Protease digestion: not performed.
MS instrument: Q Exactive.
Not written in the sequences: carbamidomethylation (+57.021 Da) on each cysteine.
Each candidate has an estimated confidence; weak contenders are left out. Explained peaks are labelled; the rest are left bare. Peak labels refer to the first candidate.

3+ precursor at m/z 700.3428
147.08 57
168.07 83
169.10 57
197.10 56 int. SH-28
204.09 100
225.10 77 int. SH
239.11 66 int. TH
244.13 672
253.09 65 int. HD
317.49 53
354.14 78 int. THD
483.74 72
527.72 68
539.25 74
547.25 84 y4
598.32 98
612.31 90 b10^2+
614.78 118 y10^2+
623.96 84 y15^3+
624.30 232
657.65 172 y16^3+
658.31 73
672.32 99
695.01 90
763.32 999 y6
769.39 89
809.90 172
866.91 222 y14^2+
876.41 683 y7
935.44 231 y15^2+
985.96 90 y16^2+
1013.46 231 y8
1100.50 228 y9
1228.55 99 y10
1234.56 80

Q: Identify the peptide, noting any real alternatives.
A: KTHDLYIQSHISENREE (confidence 99%)